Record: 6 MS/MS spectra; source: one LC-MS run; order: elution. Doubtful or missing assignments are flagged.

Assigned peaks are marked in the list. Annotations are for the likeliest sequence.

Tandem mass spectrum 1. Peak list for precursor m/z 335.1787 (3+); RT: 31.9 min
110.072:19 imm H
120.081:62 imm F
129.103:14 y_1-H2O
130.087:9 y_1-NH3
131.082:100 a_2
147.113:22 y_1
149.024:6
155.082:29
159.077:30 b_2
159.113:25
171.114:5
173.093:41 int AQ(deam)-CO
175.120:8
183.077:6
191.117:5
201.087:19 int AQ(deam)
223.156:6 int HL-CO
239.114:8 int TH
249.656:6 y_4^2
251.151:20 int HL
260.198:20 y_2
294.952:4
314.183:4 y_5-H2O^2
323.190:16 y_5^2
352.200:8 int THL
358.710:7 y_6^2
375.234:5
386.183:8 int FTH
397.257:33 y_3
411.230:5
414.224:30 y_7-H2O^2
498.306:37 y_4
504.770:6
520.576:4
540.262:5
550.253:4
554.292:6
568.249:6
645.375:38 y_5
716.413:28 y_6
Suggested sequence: SAQ(deam)AFTHLK - confident

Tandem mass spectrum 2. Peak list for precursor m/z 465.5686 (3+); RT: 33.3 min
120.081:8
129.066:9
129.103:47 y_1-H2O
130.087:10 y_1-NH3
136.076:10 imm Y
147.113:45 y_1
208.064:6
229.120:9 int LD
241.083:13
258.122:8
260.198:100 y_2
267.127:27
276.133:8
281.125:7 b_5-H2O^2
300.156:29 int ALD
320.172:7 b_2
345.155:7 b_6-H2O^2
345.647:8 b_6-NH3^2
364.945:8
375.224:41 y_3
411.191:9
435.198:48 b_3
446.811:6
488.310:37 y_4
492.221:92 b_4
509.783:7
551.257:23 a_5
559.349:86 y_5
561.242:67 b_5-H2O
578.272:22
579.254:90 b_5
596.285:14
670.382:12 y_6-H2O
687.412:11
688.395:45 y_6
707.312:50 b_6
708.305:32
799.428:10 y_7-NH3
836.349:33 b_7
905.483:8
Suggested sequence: RYDGSQQ(deam)ALDLK - fairly confident

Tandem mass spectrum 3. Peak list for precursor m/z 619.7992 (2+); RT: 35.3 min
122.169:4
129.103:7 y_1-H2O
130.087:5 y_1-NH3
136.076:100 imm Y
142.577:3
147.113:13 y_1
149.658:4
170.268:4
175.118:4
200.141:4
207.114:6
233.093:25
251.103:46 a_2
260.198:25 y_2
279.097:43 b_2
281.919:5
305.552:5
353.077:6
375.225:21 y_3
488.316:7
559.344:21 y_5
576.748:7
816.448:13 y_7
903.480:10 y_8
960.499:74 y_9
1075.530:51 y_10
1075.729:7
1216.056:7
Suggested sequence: YDGSQ(deam)QALDLK - tentative; alternatively YDGSQQ(deam)ALDLK - tentative
Positional isomers that this scan does not fully resolve.

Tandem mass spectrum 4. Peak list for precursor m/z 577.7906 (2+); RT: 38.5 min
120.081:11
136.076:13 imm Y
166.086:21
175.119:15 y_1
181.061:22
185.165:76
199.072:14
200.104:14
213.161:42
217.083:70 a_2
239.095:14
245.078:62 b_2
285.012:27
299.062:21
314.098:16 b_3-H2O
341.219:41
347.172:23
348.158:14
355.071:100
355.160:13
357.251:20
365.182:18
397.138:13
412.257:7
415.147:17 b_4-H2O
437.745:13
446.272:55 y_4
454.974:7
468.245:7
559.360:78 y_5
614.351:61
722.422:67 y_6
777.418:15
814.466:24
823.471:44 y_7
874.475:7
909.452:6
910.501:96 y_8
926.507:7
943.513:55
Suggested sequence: DQ(deam)STYISAIR - confident

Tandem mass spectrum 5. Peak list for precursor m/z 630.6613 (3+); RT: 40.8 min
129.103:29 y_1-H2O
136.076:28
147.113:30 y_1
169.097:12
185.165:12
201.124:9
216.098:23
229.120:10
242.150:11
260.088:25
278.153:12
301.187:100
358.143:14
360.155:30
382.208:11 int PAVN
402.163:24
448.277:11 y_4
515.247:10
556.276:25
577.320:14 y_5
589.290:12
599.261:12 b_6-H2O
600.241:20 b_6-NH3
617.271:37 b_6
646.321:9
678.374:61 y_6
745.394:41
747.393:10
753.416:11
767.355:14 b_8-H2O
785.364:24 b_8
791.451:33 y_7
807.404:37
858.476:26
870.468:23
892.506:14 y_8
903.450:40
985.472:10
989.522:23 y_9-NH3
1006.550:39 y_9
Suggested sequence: QMASQAPAVNTLTESTLK - confident

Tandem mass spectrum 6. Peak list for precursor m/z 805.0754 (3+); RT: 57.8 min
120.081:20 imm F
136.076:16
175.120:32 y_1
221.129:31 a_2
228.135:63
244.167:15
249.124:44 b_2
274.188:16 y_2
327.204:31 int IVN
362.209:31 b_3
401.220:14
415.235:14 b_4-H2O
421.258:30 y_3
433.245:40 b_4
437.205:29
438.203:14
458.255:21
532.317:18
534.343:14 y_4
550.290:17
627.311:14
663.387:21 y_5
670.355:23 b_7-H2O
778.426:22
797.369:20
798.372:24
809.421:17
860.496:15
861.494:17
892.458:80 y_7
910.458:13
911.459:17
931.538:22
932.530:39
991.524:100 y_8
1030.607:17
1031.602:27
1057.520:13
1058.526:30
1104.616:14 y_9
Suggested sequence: TFIATPGSSSSLC(cam)IVNDELFVR - confident

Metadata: Organism: Homo sapiens. Protease: trypsin. The fragmentation method was HCD.